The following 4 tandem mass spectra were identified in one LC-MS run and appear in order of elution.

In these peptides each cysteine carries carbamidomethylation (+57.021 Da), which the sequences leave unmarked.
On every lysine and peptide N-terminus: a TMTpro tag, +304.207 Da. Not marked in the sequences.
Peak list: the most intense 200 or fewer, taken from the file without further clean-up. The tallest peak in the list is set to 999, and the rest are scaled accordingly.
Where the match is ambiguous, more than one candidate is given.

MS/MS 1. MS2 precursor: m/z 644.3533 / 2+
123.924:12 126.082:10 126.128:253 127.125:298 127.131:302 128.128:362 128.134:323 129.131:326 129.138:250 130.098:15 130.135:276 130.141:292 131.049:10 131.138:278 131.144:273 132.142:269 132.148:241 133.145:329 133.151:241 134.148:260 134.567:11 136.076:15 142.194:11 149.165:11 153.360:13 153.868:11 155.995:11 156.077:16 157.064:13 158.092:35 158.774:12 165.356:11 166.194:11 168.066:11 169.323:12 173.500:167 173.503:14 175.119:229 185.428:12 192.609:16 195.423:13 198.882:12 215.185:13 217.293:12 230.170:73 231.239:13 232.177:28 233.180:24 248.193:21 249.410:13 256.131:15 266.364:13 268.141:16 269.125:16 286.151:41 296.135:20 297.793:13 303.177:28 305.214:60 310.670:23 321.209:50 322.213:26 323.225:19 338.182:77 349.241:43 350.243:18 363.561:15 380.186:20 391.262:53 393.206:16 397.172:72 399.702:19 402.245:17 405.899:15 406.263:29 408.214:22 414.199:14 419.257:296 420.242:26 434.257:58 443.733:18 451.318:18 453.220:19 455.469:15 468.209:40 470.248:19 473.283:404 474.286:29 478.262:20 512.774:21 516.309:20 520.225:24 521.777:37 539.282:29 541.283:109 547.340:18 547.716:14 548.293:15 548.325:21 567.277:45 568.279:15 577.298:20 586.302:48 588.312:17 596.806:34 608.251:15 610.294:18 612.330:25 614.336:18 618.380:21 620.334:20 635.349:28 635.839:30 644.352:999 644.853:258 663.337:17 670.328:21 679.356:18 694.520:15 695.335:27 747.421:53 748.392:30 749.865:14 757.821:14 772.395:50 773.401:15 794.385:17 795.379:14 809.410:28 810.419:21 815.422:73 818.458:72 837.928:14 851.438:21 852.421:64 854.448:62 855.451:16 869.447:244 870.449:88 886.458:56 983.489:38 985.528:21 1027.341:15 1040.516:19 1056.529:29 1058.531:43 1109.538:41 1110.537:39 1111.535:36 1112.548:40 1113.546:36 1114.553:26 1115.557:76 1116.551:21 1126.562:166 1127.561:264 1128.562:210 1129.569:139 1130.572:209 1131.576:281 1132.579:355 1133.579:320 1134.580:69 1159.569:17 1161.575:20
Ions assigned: [(126.13, "tag reporter"), (127.13, "tag reporter"), (127.13, "tag reporter"), (128.13, "tag reporter"), (128.13, "tag reporter"), (129.13, "tag reporter"), (129.14, "tag reporter"), (130.14, "tag reporter"), (130.14, "tag reporter"), (131.14, "tag reporter"), (131.14, "tag reporter"), (132.14, "tag reporter"), (132.15, "tag reporter"), (133.15, "tag reporter"), (133.15, "tag reporter"), (134.15, "tag reporter"), (158.09, "y1-NH3"), (175.12, "y1"), (286.15, "y2-NH3"), (303.18, "y2"), (305.21, "whole tag"), (391.26, "a1"), (397.17, "PPSD internal"), (402.25, "y3"), (414.20, "DAVQ internal"), (419.26, "b1"), (468.21, "PPSDA internal"), (473.28, "y4"), (474.29, "y4 M+1"), (516.31, "b2"), (567.28, "PPSDAV internal"), (568.28, "PPSDAV internal M+1"), (588.31, "y5"), (635.35, "parent-H2O++"), (635.84, "parent-NH3++"), (644.35, "parent++"), (644.85, "parent++ M+1"), (772.40, "y7"), (773.40, "y7 M+1"), (815.42, "b5"), (851.44, "y8-H2O"), (852.42, "y8-NH3"), (869.45, "y8"), (870.45, "y8 M+1"), (886.46, "b6"), (985.53, "b7")]
Hits: {"NPPSDAVQR": "confident"}
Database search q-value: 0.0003
From protein: Peripheral plasma membrane protein CASK (Cask, Q62915)

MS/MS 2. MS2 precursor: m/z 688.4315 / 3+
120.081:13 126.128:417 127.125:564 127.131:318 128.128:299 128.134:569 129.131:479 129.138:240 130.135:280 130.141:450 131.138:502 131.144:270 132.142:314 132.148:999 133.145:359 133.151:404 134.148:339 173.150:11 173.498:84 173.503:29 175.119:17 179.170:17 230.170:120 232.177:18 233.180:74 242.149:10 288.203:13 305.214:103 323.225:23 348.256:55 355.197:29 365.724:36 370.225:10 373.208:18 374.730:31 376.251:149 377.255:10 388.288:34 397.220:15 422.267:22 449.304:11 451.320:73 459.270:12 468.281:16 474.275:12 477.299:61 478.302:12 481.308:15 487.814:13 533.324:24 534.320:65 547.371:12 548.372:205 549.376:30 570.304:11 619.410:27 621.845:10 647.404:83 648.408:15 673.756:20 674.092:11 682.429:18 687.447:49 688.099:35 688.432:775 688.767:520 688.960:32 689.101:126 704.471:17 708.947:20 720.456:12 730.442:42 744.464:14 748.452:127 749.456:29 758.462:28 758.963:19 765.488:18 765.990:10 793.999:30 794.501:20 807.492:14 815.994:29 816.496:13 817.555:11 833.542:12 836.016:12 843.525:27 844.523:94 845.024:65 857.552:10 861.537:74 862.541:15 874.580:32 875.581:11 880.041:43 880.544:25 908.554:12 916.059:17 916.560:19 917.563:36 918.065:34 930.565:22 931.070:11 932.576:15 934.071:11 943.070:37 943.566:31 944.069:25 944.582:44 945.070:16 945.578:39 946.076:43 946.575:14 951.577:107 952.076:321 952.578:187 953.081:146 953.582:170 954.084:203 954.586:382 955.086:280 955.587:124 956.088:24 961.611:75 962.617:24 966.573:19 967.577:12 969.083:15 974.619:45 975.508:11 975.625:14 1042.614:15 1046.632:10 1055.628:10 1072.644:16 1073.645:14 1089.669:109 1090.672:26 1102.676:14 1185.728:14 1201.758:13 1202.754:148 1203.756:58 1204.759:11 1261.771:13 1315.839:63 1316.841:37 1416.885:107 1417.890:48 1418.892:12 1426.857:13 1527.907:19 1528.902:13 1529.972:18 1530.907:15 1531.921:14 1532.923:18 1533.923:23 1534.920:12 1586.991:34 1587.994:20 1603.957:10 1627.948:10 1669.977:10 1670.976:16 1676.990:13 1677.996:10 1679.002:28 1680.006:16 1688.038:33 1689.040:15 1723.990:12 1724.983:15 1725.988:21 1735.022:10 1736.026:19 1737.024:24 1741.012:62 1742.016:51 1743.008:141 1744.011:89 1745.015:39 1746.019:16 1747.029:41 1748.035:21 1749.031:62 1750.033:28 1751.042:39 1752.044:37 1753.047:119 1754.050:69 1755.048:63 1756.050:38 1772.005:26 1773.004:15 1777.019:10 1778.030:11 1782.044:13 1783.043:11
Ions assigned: [(126.13, "tag reporter"), (127.13, "tag reporter"), (127.13, "tag reporter"), (128.13, "tag reporter"), (128.13, "tag reporter"), (129.13, "tag reporter"), (129.14, "tag reporter"), (130.14, "tag reporter"), (130.14, "tag reporter"), (131.14, "tag reporter"), (131.14, "tag reporter"), (132.14, "tag reporter"), (132.15, "tag reporter"), (133.15, "tag reporter"), (133.15, "tag reporter"), (134.15, "tag reporter"), (242.15, "LQ internal"), (305.21, "whole tag"), (348.26, "a1"), (373.21, "TGLT internal"), (376.25, "b1"), (377.26, "b1 M+1"), (449.30, "a2"), (451.32, "y1"), (477.30, "b2"), (478.30, "b2 M+1"), (481.31, "y6++"), (534.32, "b3"), (548.37, "y2"), (549.38, "y2 M+1"), (619.41, "a4"), (647.40, "b4"), (648.41, "b4 M+1"), (682.43, "parent-H2O+++"), (688.43, "parent+++"), (688.77, "parent+++ M+1"), (689.10, "parent+++ M+2"), (704.47, "y3"), (708.95, "y10++"), (720.46, "a5"), (730.44, "b5-H2O"), (748.45, "b5"), (749.46, "b5 M+1"), (758.46, "b12++"), (758.96, "b12++ M+1"), (765.49, "y11++"), (765.99, "y11++ M+1"), (794.00, "y12++"), (794.50, "y12++ M+1"), (817.56, "y4"), (833.54, "a6"), (836.02, "y13-NH3++"), (843.53, "b6-H2O"), (844.52, "y13++"), (845.02, "y13++ M+1"), (857.55, "y5-NH3"), (861.54, "b6"), (862.54, "b6 M+1"), (874.58, "y5"), (875.58, "y5 M+1"), (944.58, "y6-NH3"), (945.58, "y6-NH3 M+1"), (946.58, "y6-NH3 M+2"), (961.61, "y6"), (962.62, "y6 M+1"), (974.62, "b7"), (975.63, "b7 M+1"), (1072.64, "y7-NH3"), (1073.65, "y7-NH3 M+1"), (1089.67, "y7"), (1090.67, "y7 M+1"), (1102.68, "b8"), (1185.73, "y8-NH3"), (1202.75, "y8"), (1203.76, "y8 M+1"), (1204.76, "y8 M+2"), (1315.84, "y9"), (1316.84, "y9 M+1"), (1416.89, "y10"), (1417.89, "y10 M+1"), (1418.89, "y10 M+2"), (1529.97, "y11"), (1586.99, "y12"), (1587.99, "y12 M+1"), (1688.04, "y13"), (1689.04, "y13 M+1")]
Hits: {"ATGLTILQSGIRPK": "confident"}
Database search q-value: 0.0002
From protein: Receptor-type tyrosine-protein phosphatase N2 (Ptprn2, Q63475)

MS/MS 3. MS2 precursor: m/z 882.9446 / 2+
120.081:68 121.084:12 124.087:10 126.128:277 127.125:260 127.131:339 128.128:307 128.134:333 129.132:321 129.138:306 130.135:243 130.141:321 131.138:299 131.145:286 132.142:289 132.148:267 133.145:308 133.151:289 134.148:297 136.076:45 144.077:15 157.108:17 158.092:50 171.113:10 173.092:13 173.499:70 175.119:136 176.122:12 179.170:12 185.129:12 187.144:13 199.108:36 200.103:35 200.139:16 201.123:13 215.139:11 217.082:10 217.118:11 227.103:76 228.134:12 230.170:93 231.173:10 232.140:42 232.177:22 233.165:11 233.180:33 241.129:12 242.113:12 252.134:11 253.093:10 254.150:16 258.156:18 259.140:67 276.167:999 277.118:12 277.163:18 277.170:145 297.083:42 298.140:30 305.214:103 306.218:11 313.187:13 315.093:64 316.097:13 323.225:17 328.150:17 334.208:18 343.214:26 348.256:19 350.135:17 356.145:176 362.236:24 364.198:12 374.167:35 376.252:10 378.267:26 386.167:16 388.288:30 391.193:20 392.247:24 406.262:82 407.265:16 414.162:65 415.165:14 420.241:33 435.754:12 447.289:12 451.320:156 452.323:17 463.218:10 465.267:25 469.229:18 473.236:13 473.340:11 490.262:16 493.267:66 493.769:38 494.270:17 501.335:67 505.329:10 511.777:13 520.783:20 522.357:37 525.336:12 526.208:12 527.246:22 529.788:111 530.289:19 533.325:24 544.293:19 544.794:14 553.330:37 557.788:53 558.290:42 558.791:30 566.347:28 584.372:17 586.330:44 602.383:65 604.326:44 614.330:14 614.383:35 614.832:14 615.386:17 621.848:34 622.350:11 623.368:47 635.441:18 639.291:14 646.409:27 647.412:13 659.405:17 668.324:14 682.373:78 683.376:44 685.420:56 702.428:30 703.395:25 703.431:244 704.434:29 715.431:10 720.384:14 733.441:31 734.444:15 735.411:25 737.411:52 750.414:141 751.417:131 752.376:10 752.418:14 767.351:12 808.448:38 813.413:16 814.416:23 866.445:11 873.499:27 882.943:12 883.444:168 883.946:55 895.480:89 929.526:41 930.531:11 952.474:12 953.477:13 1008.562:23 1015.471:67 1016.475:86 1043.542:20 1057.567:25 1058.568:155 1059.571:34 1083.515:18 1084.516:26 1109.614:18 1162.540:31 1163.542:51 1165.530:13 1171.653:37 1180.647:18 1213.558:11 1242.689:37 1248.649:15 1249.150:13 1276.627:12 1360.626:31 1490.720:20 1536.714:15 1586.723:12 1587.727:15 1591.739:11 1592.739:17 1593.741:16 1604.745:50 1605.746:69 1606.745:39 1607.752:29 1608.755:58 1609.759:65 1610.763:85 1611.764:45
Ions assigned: [(120.08, "imm F"), (121.08, "imm F M+1"), (126.13, "tag reporter"), (127.13, "tag reporter"), (127.13, "tag reporter"), (128.13, "tag reporter"), (128.13, "tag reporter"), (129.13, "tag reporter"), (129.14, "tag reporter"), (130.14, "tag reporter"), (130.14, "tag reporter"), (131.14, "tag reporter"), (131.15, "tag reporter"), (132.14, "tag reporter"), (132.15, "tag reporter"), (133.15, "tag reporter"), (133.15, "tag reporter"), (134.15, "tag reporter"), (157.11, "y1-H2O"), (158.09, "y1-NH3"), (175.12, "y1"), (176.12, "y1 M+1"), (258.16, "y2-H2O"), (259.14, "y2-NH3"), (276.17, "y2"), (277.17, "y2 M+1"), (305.21, "whole tag"), (306.22, "whole tag M+1"), (350.14, "SDF internal"), (374.17, "y3-NH3"), (378.27, "a1"), (391.19, "y3"), (406.26, "b1"), (407.27, "b1 M+1"), (463.22, "SDFI internal"), (473.24, "y4-NH3"), (490.26, "y4"), (525.34, "a2"), (553.33, "b2"), (682.37, "b3"), (683.38, "b3 M+1"), (750.41, "y6"), (751.42, "y6 M+1"), (752.42, "y6 M+2"), (813.41, "b4"), (882.94, "parent++"), (952.47, "y8"), (953.48, "y8 M+1"), (1015.47, "b6"), (1083.52, "y9"), (1162.54, "b7")]
Hits: {"TFEMSDFIVDTR": "confident"}
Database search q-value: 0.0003
From protein: Filamin B (Flnb, A0A0G2JXT8)

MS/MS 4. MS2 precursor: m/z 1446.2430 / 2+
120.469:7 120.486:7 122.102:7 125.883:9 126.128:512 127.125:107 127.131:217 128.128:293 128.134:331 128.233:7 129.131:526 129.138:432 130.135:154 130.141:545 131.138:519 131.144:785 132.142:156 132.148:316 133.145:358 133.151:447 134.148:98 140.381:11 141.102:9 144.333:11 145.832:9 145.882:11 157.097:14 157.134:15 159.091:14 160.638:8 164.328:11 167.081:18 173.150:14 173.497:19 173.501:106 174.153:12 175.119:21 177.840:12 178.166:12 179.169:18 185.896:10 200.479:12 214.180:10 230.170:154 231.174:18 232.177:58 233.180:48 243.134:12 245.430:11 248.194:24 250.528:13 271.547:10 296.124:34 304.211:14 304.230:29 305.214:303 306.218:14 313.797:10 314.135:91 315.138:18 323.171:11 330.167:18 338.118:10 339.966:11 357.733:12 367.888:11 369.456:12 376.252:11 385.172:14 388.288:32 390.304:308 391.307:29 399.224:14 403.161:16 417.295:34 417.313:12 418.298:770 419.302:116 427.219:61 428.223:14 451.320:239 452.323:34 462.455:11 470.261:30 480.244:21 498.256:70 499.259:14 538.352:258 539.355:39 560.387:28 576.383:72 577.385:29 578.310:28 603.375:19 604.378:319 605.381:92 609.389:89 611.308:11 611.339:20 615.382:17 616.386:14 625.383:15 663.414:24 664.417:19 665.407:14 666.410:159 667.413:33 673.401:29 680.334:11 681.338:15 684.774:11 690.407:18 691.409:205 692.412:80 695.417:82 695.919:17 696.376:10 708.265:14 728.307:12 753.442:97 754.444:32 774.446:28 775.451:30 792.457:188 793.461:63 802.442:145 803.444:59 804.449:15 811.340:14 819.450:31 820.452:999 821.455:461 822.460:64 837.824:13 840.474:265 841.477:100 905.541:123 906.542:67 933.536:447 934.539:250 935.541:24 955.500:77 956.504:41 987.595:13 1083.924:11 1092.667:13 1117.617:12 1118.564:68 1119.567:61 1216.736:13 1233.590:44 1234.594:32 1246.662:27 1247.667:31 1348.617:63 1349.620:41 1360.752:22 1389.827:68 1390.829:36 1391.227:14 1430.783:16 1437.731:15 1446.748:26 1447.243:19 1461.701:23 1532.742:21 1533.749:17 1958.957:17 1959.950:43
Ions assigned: [(126.13, "tag reporter"), (127.13, "tag reporter"), (127.13, "tag reporter"), (128.13, "tag reporter"), (128.13, "tag reporter"), (129.13, "tag reporter"), (129.14, "tag reporter"), (130.14, "tag reporter"), (130.14, "tag reporter"), (131.14, "tag reporter"), (131.14, "tag reporter"), (132.14, "tag reporter"), (132.15, "tag reporter"), (133.15, "tag reporter"), (133.15, "tag reporter"), (134.15, "tag reporter"), (159.09, "imm W"), (243.13, "EI internal"), (296.12, "PSE-H2O internal"), (305.21, "whole tag"), (306.22, "whole tag M+1"), (314.14, "PSE internal"), (315.14, "PSE internal M+1"), (330.17, "SEI internal"), (390.30, "a1"), (391.31, "a1 M+1"), (403.16, "WSE internal"), (418.30, "b1"), (419.30, "b1 M+1"), (427.22, "SEIP internal"), (428.22, "SEIP internal M+1"), (451.32, "y1"), (452.32, "y1 M+1"), (498.26, "PSEIA internal"), (499.26, "PSEIA internal M+1"), (538.35, "y2"), (539.36, "y2 M+1"), (576.38, "a2"), (577.39, "a2 M+1"), (604.38, "b2"), (605.38, "b2 M+1"), (609.39, "y3"), (611.34, "PSEIAI internal"), (663.41, "a3"), (664.42, "a3 M+1"), (666.41, "y4"), (667.41, "y4 M+1"), (673.40, "b3-H2O"), (691.41, "b3"), (692.41, "b3 M+1"), (753.44, "y5"), (754.44, "y5 M+1"), (792.46, "a4"), (793.46, "a4 M+1"), (802.44, "b4-H2O"), (803.44, "b4-H2O M+1"), (804.45, "b4-H2O M+2"), (820.45, "b4"), (821.46, "b4 M+1"), (822.46, "b4 M+2"), (840.47, "y6"), (841.48, "y6 M+1"), (905.54, "a5"), (906.54, "a5 M+1"), (933.54, "b5"), (934.54, "b5 M+1"), (935.54, "b5 M+2"), (955.50, "y7"), (956.50, "y7 M+1"), (1117.62, "b7"), (1118.56, "y8"), (1119.57, "y8 M+1"), (1233.59, "y9"), (1234.59, "y9 M+1"), (1246.66, "b8"), (1247.67, "b8 M+1"), (1348.62, "y10"), (1349.62, "y10 M+1"), (1430.78, "b10"), (1437.73, "parent-NH3++"), (1461.70, "y11"), (1532.74, "y12"), (1533.75, "y12 M+1"), (1958.96, "y16")]
Hits: {"LWSEIPSEIAIDDYDSSGASK": "confident"}
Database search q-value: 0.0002
From protein: Inositol 1,4,5-trisphosphate-gated calcium channel ITPR1 (Itpr1, P29994)

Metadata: The biological material was derived from Rattus norvegicus. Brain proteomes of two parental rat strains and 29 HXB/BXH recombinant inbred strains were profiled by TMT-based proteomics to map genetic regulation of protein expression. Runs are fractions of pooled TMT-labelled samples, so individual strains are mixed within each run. Conditions of this sample: material: whole brain. Cleaved with trypsin. MS2 spectra: HCD, acquired on Orbitrap Fusion.